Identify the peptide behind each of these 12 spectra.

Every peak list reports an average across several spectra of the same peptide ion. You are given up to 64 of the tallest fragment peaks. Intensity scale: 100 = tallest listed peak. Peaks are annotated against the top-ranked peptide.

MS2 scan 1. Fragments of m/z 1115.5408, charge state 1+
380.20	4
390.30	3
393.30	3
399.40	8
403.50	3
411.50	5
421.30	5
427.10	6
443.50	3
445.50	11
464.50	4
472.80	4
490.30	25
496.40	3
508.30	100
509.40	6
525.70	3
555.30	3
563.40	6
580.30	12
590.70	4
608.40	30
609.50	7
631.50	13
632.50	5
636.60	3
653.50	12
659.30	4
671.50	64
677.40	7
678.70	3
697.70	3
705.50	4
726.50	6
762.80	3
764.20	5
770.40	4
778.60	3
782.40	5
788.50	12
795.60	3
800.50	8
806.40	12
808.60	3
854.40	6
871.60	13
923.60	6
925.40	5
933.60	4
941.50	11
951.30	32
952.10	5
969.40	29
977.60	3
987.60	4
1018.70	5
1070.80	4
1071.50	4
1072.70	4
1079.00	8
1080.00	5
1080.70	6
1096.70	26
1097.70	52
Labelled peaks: y(4) (508.30), y(5) (671.50), y(7) (871.60), b(4) (445.50), b(5) (608.40), b(7) (806.40), b(8) (969.40), y(4)-H2O (490.30), y(5)-H2O (653.50), b(7)-H2O (788.50), b(8)-H2O (951.30), a(5) (580.30), a(8) (941.50), prec-H2O (1097.70), y(4) 13C (509.40), b(5) 13C (609.50)
First choice: PFAEYPTYK, 99%
Intensity explained: 64% | Organism: Gallus gallus | Order not fixed by the main ion series: P1-F2, A3-E4, P6-T7

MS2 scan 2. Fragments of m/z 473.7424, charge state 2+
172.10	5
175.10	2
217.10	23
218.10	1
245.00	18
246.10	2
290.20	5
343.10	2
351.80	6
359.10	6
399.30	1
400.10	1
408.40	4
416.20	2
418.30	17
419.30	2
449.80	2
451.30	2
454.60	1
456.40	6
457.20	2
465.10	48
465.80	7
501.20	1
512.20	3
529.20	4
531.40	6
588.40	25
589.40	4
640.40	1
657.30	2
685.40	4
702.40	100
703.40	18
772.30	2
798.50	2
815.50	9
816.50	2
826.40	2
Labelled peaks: y(1) (175.10), y(2) (290.20), y(3) (418.30), y(4) (531.40), y(5) (588.40), y(6) (702.40), y(6)^2+ (351.80), y(7) (815.50), y(7)^2+ (408.40), b(2) (245.00), b(3) (359.10), b(4) (416.20), b(5) (529.20), b(7) (772.30), y(6)-NH3 (685.40), b(5)-NH3 (512.20), a(2) (217.10), prec-H2O^2+ (465.10), y(3) 13C (419.30), y(5) 13C (589.40), y(6) 13C (703.40), y(7) 13C (816.50)
First choice: MLNGLQDR, 99%
Intensity explained: 88% | Organism: Gallus gallus | Order not fixed by the main ion series: none

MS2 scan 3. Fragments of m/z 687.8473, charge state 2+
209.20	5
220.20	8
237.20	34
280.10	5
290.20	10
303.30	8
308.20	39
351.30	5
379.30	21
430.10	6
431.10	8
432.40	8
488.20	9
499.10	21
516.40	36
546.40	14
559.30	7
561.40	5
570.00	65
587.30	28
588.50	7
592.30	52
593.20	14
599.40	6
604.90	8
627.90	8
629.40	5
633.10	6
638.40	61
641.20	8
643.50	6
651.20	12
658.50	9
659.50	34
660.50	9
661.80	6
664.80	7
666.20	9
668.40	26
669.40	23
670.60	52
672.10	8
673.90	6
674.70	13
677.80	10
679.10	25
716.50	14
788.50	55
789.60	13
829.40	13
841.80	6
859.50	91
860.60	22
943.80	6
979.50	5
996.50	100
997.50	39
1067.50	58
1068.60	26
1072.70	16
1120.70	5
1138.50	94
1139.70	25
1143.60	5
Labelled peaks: y(3) (303.30), y(4) (432.40), y(5) (546.40), y(6) (659.50), y(7) (788.50), y(8) (859.50), y(9) (996.50), y(9)^2+ (499.10), y(10) (1067.50), y(11) (1138.50), y(11)^2+ (570.00), y(12)^2+ (638.40), b(2) (237.20), b(3) (308.20), b(4) (379.30), b(5) (516.40), b(6) (587.30), b(7) (716.50), b(8) (829.40), b(10) (1072.70), b(11) (1143.60), y(9)-NH3 (979.50), y(11)-H2O (1120.70), y(12)-H2O^2+ (629.40), b(2)-NH3 (220.20), b(3)-H2O (290.20), a(2) (209.20), a(3) (280.10), a(4) (351.30), a(5) (488.20), a(6) (559.30), prec-H2O^2+ (679.10), y(6) 13C (660.50), y(7) 13C (789.60), y(8) 13C (860.60), y(9) 13C (997.50), y(10) 13C (1068.60), y(11) 13C (1139.70)
First choice: VHAAHAEINEAGR, 99%
Intensity explained: 76% | Organism: Gallus gallus | Order not fixed by the main ion series: G12-R13

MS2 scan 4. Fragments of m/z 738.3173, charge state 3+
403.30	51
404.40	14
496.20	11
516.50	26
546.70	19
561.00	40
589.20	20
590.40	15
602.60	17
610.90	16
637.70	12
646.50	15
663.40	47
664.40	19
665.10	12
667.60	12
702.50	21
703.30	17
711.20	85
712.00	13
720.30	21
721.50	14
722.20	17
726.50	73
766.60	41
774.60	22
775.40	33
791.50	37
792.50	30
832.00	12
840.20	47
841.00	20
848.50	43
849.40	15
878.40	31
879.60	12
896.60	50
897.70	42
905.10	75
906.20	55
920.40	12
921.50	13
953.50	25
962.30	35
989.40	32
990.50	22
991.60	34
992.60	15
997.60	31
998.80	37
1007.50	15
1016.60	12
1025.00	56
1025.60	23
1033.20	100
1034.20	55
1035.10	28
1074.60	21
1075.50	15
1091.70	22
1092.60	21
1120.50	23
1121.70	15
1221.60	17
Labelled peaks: y(3) (403.30), y(10) (1221.60), y(12)^2+ (711.20), y(14)^2+ (840.20), y(17)^2+ (998.80), b(6) (663.40), y(8)-NH3 (1016.60), y(3) 13C (404.40), b(6) 13C (664.40)
First choice: ESM[Oxidation]GLEEAEGMWEESVDLR, 99%
Intensity explained: 18% | Order not fixed by the main ion series: E1-S2, M3-L5, A8-E9, G10-V16, D17-R19

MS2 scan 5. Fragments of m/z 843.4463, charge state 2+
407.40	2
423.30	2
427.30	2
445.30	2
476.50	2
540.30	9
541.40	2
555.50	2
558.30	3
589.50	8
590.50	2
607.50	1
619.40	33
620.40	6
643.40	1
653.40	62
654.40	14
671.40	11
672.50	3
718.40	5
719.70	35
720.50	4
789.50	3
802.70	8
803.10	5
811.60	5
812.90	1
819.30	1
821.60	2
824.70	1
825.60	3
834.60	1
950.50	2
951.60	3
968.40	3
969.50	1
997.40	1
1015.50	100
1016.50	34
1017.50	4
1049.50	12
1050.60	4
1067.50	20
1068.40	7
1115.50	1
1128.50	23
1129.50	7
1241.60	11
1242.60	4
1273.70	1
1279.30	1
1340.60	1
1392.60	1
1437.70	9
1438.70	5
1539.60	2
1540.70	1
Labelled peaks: y(5) (619.40), y(6) (718.40), y(7) (789.50), y(9) (1015.50), y(10) (1128.50), y(11) (1241.60), y(13) (1437.70), y(13)^2+ (719.70), b(5) (558.30), b(6) (671.40), b(9) (968.40), b(10) (1067.50), b(14) (1539.60), b(5)-H2O (540.30), b(6)-H2O (653.40), b(10)-H2O (1049.50), b(5)-H2O 13C (541.40), y(5) 13C (620.40), b(6)-H2O 13C (654.40), b(6) 13C (672.50), b(9) 13C (969.50), y(9) 13C (1016.50), b(10)-H2O 13C (1050.60), b(10) 13C (1068.40), y(10) 13C (1129.50), y(11) 13C (1242.60), y(13) 13C (1438.70), b(14) 13C (1540.70)
First choice: M[Oxidation]TPVLLPEAVPDIM[Oxidation]K, 99%
Intensity explained: 86% | Organism: Gallus gallus | Order not fixed by the main ion series: M1-T2, P3-V4, P7-E8, P11-M14

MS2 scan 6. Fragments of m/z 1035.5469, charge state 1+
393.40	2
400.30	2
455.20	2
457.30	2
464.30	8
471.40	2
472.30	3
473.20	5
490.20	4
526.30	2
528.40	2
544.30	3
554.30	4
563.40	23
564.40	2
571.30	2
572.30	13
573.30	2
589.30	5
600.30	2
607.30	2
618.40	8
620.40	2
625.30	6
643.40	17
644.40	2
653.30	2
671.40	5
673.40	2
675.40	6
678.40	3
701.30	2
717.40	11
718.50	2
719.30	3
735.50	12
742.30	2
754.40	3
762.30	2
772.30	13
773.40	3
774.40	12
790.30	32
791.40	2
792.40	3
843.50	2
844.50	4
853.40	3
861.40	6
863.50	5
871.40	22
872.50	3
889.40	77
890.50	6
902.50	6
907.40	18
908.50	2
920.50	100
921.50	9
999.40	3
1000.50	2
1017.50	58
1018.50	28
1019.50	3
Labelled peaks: y(5) (563.40), y(7) (735.50), y(9) (920.50), b(6) (572.30), b(7) (643.40), b(8) (790.30), b(9) (889.40), y(7)-H2O (717.40), b(5)-H2O (455.20), b(6)-H2O (554.30), b(7)-H2O (625.30), b(8)-H2O (772.30), b(9)-H2O (871.40), prec-H2O (1017.50), y(5) 13C (564.40), b(6) 13C (573.30), b(7) 13C (644.40), y(7)-H2O 13C (718.50), b(8)-H2O 13C (773.40), b(8) 13C (791.40), b(9)-H2O 13C (872.50), b(9) 13C (890.50), y(9) 13C (921.50)
First choice: DGKGDVAFVK, 99%
Intensity explained: 70% | Organism: Gallus gallus | Order not fixed by the main ion series: G2-K3, G4-D5

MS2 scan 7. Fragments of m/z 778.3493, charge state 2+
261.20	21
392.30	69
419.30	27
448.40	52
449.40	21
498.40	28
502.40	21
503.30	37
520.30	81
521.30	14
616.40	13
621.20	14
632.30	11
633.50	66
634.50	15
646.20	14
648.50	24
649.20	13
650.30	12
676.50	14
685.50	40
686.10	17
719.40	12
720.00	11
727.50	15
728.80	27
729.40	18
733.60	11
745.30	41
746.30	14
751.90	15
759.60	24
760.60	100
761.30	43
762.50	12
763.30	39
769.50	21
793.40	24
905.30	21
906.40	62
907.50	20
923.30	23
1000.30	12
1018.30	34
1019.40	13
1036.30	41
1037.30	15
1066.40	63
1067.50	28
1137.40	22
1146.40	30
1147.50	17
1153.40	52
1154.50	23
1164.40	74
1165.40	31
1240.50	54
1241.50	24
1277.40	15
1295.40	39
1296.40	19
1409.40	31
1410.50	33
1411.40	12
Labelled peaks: y(2) (261.20), y(3) (392.30), y(4) (520.30), y(5) (633.50), y(6) (793.40), y(7) (906.40), y(8) (1066.40), y(9) (1153.40), y(10) (1240.50), y(11)^2+ (685.50), y(12)^2+ (728.80), b(7) (763.30), b(8) (923.30), b(9) (1036.30), b(10) (1164.40), b(11) (1295.40), b(12) (1409.40), b(6)-H2O (632.30), b(7)-H2O (745.30), b(8)-H2O (905.30), b(9)-H2O (1018.30), b(10)-H2O (1146.40), b(11)-H2O (1277.40), prec-H2O^2+ (769.50), y(4) 13C (521.30), y(5) 13C (634.50), b(7)-H2O 13C (746.30), y(7) 13C (907.50), b(9)-H2O 13C (1019.40), b(9) 13C (1037.30), y(8) 13C (1067.50), b(10)-H2O 13C (1147.50), y(9) 13C (1154.50), b(10) 13C (1165.40), y(10) 13C (1241.50), b(11) 13C (1296.40), b(12) 13C (1410.50)
First choice: VSESSC[Carbamidomethyl]LC[Carbamidomethyl]LQMNK, 99%
Intensity explained: 67% | Organism: Gallus gallus | Order not fixed by the main ion series: none

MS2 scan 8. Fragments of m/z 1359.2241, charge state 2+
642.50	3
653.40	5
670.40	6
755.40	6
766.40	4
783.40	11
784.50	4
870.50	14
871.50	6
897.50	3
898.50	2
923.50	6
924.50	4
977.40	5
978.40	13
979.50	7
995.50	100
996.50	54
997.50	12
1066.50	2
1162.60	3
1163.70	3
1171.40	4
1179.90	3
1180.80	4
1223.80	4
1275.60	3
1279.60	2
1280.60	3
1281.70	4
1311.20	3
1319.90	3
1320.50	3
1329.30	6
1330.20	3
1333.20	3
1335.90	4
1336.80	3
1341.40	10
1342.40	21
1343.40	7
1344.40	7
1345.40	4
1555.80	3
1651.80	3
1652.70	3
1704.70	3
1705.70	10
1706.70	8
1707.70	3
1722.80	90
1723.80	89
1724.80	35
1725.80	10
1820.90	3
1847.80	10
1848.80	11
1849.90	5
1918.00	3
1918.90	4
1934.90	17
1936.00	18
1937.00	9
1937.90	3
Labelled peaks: y(8) (870.50), y(10) (1162.60), y(11) (1275.60), y(15) (1651.80), y(16) (1722.80), y(18) (1934.90), b(5) (670.40), b(6) (783.40), b(8) (995.50), b(9) (1066.50), b(12) (1279.60), b(14) (1555.80), b(16) (1847.80), y(16)-NH3 (1705.70), y(17)-NH3 (1820.90), y(18)-NH3 (1918.00), b(5)-NH3 (653.40), b(6)-NH3 (766.40), b(8)-H2O (977.40), b(8)-NH3 (978.40), b(6) 13C (784.50), y(8) 13C (871.50), b(8)-NH3 13C (979.50), b(8) 13C (996.50), y(10) 13C (1163.70), y(15) 13C (1652.70), y(16)-NH3 13C (1706.70), y(16) 13C (1723.80), b(16) 13C (1848.80), y(18) 13C (1936.00)
First choice: RDWLVIPDAAAAYIYEAVNKVSPR, 99%
Intensity explained: 71% | Organism: Gallus gallus | Order not fixed by the main ion series: R1-V5, P7-D8, Y15-E16, A17-R24

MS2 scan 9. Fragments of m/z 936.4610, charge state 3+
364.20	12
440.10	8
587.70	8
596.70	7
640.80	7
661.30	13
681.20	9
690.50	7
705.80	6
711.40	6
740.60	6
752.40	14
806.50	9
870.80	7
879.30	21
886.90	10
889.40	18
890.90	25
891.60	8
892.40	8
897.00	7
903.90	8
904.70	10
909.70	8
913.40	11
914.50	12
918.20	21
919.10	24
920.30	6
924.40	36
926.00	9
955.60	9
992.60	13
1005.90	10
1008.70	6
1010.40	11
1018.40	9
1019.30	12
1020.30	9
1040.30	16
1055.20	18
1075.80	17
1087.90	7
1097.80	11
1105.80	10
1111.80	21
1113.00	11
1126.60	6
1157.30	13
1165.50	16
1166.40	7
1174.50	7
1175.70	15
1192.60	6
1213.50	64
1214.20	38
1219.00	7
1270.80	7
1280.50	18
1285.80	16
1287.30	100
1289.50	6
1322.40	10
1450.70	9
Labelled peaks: y(4) (440.10), y(6) (681.20), y(7) (752.40), y(8) (889.40), y(9) (1018.40), y(10) (1165.50), y(11) (1280.50), y(11)^2+ (640.80), y(12)^2+ (690.50), y(13) (1450.70), y(19)^2+ (1040.30), y(20)^2+ (1075.80), y(21)^2+ (1157.30), y(22)^2+ (1213.50), y(23)^2+ (1287.30), b(9) (1010.40), b(3)-H2O (364.20), b(6)-H2O (711.40), b(8)-H2O (879.30), b(9)-H2O (992.60), b(11)-H2O (1192.60), b(13)-H2O^2+ (705.80), b(19)-H2O^2+ (1055.20), b(20)-H2O^2+ (1111.80), b(21)-H2O^2+ (1175.70), b(23)-H2O^2+ (1270.80), b(24)-H2O^2+ (1322.40), y(10) 13C (1166.40)
First choice: HPFLYAPAILSFAVDFEHALQSCCK, 99%
Intensity explained: 53% | Organism: Gallus gallus | Order not fixed by the main ion series: H1-P2, P7-I9, L10-F12, L20-Q21, S22-K25

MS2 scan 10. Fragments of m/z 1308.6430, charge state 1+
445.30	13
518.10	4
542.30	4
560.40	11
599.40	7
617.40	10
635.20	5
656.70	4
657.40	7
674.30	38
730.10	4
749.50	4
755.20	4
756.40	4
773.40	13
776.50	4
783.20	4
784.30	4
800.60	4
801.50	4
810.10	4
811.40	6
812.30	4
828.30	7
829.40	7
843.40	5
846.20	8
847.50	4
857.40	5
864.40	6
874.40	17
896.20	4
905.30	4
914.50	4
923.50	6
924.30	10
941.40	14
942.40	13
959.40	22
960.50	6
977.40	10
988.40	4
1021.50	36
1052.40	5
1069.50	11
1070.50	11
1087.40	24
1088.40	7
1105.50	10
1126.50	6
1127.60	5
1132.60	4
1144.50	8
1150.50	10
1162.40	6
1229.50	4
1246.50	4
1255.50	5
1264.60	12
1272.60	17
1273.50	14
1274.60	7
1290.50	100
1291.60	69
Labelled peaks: y(4) (445.30), y(5) (560.40), y(6) (674.30), y(7) (773.40), y(8) (874.40), y(9) (1021.50), y(10) (1150.50), b(9) (977.40), b(10) (1105.50), b(6)-H2O (617.40), b(8)-H2O (846.20), b(9)-H2O (959.40), b(10)-H2O (1087.40), b(11)-H2O (1144.50), prec-H2O (1290.50), b(9)-H2O 13C (960.50), b(10)-H2O 13C (1088.40)
First choice: GTEFTVNDLQGK, 99%
Intensity explained: 49% | Organism: Gallus gallus | Order not fixed by the main ion series: G1-T2, G11-K12

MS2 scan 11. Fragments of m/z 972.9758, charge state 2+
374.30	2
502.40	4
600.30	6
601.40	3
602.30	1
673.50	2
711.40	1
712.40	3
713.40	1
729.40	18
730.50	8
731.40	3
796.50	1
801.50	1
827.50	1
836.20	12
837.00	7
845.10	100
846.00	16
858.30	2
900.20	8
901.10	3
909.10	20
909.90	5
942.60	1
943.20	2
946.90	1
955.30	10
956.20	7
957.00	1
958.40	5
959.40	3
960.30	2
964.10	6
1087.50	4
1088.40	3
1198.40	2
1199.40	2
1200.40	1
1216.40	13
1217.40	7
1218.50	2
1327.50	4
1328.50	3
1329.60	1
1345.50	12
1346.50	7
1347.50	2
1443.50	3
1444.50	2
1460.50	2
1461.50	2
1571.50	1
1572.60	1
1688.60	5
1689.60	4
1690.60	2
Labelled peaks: y(3) (374.30), y(4) (502.40), y(8) (958.40), y(9) (1087.50), y(11) (1345.50), y(11)^2+ (673.50), y(12) (1460.50), y(14) (1688.60), y(14)^2+ (845.10), y(15)^2+ (909.10), b(5) (600.30), y(6) or b(6) (729.40), y(14)-H2O^2+ or y(14)-NH3^2+ (836.20), b(10) or y(10) (1216.40), prec-H2O^2+ (964.10), y(9) 13C (1088.40), y(11) 13C (1346.50), y(12) 13C (1461.50), y(14) 13C (1689.60)
First choice: KKPMDEEENDQVKQAR, 99%
Intensity explained: 64% | Organism: Gallus gallus | Order not fixed by the main ion series: P3-M4, N9-V12, Q14-R16

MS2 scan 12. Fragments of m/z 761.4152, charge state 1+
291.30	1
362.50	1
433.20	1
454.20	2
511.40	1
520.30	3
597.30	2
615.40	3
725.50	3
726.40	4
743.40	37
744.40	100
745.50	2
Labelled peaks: y(6) (520.30), prec-H2O (743.40), prec-NH3 (744.40)
First choice: QLSAAGSK, 99%
Intensity explained: 88% | Order not fixed by the main ion series: Q1-L2, S3-K8

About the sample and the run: The origin of the sample is Gallus gallus. Fragmentation: CID. Fragment masses are of low resolution, good to about 0.5 m/z.